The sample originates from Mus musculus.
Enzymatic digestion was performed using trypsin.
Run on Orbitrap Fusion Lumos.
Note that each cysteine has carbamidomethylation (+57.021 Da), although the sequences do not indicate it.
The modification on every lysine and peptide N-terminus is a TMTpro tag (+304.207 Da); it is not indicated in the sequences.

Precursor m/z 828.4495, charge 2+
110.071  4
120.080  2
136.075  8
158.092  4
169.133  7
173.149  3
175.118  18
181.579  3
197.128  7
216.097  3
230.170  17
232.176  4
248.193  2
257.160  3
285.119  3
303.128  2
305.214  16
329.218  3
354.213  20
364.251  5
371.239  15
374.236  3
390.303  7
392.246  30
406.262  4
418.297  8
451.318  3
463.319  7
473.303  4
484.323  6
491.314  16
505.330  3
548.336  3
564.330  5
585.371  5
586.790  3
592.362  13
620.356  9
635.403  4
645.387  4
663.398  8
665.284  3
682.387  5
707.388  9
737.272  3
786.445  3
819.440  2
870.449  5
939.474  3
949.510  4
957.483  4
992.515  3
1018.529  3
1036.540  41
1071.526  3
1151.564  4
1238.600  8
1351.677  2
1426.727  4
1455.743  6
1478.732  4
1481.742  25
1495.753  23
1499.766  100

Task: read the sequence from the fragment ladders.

From precursor m/z 828.4495 and charge 2+, the neutral mass comes to 1654.884 Da.

Starting from water plus a proton (19.018), the y series reads from the C-terminus:
y1 175.118: +156.100 = R
y3 371.239: +196.121 = possibly P + V
y4 484.323: +113.084 = L/I
y5 585.371: +101.048 = T
y7 786.445: +201.074 = possibly N + S
y8 949.510: +163.065 = Y
y9 1036.540: +87.030 = S
y10 1151.564: +115.024 = D
y11 1238.600: +87.036 = S
Step from the final y ion to the whole peptide (MH+): 417.29 = L/I with the terminal +304.21

Reading the b ions from the N-terminus, with a proton (1.007) as the start:
b1 418.297: +417.290 = L/I with the terminal +304.21
b2 505.330: +87.033 = S
b3 620.356: +115.026 = D
b4 707.388: +87.032 = S
b5 870.449: +163.061 = Y
b6 957.483: +87.034 = S
b7 1071.526: +114.043 = N

Sequence with mass gaps: LSDSYSNTL<196.121>R. Mass does not tell L from I, so L stands for either.

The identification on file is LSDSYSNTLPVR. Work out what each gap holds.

The gap of 196.121 is PV, calculated 196.121.
Its calculated mass is 1654.885 Da, and the precursor gives 1654.884.

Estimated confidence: confident, 99%
Ion assignments: 175.118 [y1 +R] | 371.239 [y3 +PV] | 484.323 [y4 +L] | 585.371 [y5 +T] | 786.445 [y7 +SN] | 949.510 [y8 +Y] | 1036.540 [y9 +S] | 1151.564 [y10 +D] | 1238.600 [y11 +S] | 418.297 [b1 +L] | 505.330 [b2 +S] | 620.356 [b3 +D] | 707.388 [b4 +S] | 870.449 [b5 +Y] | 957.483 [b6 +S] | 1071.526 [b7 +N] | 158.092 [y1-NH3] | 257.160 [y2-NH3] | 354.213 [y3-NH3] | 682.387 [y6-NH3] | 1018.529 [y9-H2O] | 939.474 [b6-H2O] | 390.303 [a1] | 592.362 [a3] | 819.440 [prec-H2O++] | 285.119 [internal-SNT-H2O] | 303.128 [internal-SNT] | 136.075 [imm Y] | 305.214 [intact tag]